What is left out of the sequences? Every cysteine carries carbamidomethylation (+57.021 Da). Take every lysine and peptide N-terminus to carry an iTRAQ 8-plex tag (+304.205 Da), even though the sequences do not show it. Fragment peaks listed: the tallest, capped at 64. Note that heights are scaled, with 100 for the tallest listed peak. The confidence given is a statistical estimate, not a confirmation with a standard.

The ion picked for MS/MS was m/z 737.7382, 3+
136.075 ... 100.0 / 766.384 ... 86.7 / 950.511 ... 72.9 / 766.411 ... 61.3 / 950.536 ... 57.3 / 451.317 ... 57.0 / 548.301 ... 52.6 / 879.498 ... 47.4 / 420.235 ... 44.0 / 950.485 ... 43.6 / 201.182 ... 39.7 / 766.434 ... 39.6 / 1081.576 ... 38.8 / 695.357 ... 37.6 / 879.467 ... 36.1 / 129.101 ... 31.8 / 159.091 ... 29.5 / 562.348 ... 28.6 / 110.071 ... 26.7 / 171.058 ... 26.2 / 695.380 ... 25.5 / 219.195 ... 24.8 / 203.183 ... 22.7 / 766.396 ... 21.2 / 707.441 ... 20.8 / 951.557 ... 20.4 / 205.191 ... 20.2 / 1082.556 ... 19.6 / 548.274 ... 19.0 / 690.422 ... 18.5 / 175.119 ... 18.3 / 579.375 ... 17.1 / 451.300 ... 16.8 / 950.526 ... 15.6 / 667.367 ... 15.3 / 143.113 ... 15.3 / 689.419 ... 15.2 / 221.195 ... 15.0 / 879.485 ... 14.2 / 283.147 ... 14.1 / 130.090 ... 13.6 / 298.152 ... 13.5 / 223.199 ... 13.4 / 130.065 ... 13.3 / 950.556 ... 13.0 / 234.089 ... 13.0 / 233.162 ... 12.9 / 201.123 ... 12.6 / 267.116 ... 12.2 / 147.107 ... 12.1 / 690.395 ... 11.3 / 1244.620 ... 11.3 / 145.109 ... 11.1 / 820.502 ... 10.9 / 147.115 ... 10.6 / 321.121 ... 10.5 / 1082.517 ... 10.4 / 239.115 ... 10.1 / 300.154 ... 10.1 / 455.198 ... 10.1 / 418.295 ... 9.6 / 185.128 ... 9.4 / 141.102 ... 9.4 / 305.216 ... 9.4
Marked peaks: {"immonium Y": 136.075, "b4": 766.411, "y1": 451.317, "b2": 548.301, "b1": 420.235, "b7": 1081.576, "b3": 695.357, "y2-NH3": 562.348, "y3": 707.441, "y3-NH3": 690.422, "y2": 579.375, "b6": 950.526, "a3": 667.367, "y3-H2O": 689.419, "b5": 879.485, "y5-NH3": 950.556, "b8": 1244.620}
Hits:
1. DQFALAMYFIQQK [99%]
Theoretical neutral mass: 2210.2019 Da
Bond coverage: 11 of 12
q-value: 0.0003
Protein match: Epidermal growth factor receptor pathway substrate 15 like 1 (EPS15L1, A0ABI8AP85)
Protein positions: 409-421
Taxon: Felis catus
Observed mass: 2210.193 Da
Residues the ladder does not order: F9-I10

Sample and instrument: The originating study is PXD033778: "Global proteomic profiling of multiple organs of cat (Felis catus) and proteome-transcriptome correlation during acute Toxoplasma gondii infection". The sample under study is from Felis catus. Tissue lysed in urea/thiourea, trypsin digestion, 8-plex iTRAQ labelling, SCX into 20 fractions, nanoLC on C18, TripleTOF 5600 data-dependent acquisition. Sample details: time: 7 days post-infection. Cleavage enzyme: trypsin. The peptides were measured on TripleTOF 5600.